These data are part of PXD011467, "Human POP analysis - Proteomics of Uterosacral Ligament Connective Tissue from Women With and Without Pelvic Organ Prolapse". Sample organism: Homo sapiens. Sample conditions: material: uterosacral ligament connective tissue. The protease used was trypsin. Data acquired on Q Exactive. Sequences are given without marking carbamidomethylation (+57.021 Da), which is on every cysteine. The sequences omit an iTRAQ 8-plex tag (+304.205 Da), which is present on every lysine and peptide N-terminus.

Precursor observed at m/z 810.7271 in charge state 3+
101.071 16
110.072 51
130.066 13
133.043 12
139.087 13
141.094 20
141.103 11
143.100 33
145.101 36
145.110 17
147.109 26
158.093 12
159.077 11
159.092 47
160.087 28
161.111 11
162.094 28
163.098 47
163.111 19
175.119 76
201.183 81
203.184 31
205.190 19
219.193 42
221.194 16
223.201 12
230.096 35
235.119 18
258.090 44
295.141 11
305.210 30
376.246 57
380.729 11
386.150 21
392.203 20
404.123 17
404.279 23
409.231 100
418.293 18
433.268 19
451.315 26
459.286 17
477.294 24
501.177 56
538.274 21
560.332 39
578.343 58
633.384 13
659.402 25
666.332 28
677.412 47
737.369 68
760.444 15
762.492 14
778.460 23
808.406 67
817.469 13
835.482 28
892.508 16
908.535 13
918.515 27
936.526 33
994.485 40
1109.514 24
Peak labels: 175.119 [y1], 409.231 [y3], 538.274 [y4], 666.332 [y5], 737.369 [y6], 808.406 [y7], 994.485 [y8], 1109.514 [y9], 376.246 [b1], 477.294 [b2], 578.343 [b3], 677.412 [b4], 778.460 [b5], 835.482 [b6], 936.526 [b7], 158.093 [y1-NH3], 392.203 [y3-NH3], 459.286 [b2-H2O], 560.332 [b3-H2O], 659.402 [b4-H2O], 760.444 [b5-H2O], 817.469 [b6-H2O], 918.515 [b7-H2O], 908.535 [a7], 159.077 [internal TG], 230.096 [internal PC-CO], 235.119 [internal PH], 258.090 [internal PC], 386.150 [internal PCQ], 404.123 [internal CQD], 501.177 [internal PCQD], 101.071 [Imm-Q], 110.072 [Imm-H], 133.043 [Imm-C(cam)], 159.092 [Imm-W]
First choice: ATTVTGTPCQDWAAQEPHR, 0.99
Formula: C96[13C]7H160N31[15N]O34S
Precursor error: -4.4 ppm
Intensity explained: 64%
Backbone bonds with an ion: 15 of 18
Protein's organism: Homo sapiens
Residues the ladder does not order: P8-Q10, P17-H18